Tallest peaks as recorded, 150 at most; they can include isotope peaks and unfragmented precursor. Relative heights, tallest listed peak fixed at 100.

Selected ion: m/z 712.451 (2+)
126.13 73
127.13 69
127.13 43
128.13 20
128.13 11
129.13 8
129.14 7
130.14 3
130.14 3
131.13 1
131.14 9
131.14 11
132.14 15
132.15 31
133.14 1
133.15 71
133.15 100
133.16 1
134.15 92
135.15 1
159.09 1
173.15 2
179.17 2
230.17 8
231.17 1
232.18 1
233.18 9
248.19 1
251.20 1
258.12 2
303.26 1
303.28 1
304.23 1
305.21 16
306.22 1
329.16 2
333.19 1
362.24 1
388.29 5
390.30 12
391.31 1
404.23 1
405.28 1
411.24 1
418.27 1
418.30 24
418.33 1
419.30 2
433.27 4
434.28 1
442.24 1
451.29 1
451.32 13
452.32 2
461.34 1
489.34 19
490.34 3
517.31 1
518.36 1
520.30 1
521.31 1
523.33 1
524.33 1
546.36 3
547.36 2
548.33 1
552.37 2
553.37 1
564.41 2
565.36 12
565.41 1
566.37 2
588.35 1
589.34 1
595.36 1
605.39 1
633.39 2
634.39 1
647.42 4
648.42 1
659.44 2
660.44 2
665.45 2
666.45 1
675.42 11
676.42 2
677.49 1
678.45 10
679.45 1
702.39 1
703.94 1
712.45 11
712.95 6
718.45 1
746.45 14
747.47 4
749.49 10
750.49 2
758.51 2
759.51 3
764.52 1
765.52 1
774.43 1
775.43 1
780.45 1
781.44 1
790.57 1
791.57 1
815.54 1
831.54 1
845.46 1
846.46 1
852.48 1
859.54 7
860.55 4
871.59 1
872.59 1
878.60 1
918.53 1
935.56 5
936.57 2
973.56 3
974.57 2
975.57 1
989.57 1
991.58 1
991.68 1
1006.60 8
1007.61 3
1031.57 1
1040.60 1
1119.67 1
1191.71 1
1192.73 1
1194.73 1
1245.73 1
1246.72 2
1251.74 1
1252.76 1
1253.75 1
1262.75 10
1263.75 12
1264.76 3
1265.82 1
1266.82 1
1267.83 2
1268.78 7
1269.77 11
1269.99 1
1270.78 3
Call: [TMTpro]-IAWALNK[TMTpro] (confident, 99%)
Formula: C55[13C]14H112N12[15N]4O15
Calculated monoisotopic mass: 1422.8844 Da
Matched intensity: 82%
Cleavages seen: 6 of 6
Assigned peaks: 126.13 (tag reporter), 127.13 (tag reporter), 127.13 (tag reporter), 128.13 (tag reporter), 128.13 (tag reporter), 129.13 (tag reporter), 129.14 (tag reporter), 130.14 (tag reporter), 130.14 (tag reporter), 131.13 (tag reporter), 131.14 (tag reporter), 131.14 (tag reporter), 132.14 (tag reporter), 132.15 (tag reporter), 133.14 (tag reporter), 133.15 (tag reporter), 133.15 (tag reporter), 134.15 (tag reporter), 135.15 (tag reporter), 159.09 (W immonium), 258.12 (internal AW), 305.21 (whole tag), 306.22 (whole tag 13C), 329.16 (internal AWA), 390.30 (a(1)), 391.31 (a(1) 13C), 418.30 (b(1)), 419.30 (b(1) 13C), 442.24 (internal AWAL), 451.32 (y(1)), 452.32 (y(1) 13C), 461.34 (a(2)), 489.34 (b(2)), 490.34 (b(2) 13C), 548.33 (y(2)-NH3), 565.36 (y(2)), 566.37 (y(2) 13C), 647.42 (a(3)), 648.42 (a(3) 13C), 675.42 (b(3)), 676.42 (b(3) 13C), 678.45 (y(3)), 679.45 (y(3) 13C), 703.94 (precursor-NH3^2+), 712.45 (precursor^2+), 712.95 (precursor^2+ 13C), 718.45 (a(4)), 746.45 (b(4)), 749.49 (y(4)), 750.49 (y(4) 13C), 831.54 (a(5)), 859.54 (b(5)), 918.53 (y(5)-NH3), 935.56 (y(5)), 936.57 (y(5) 13C), 989.57 (y(6)-NH3), 1006.60 (y(6)), 1007.61 (y(6) 13C)

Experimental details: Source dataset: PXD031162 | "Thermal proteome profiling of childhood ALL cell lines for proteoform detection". Sample from Homo sapiens. Digestion protease: trypsin. Run on Q Exactive HF, fragmented with HCD.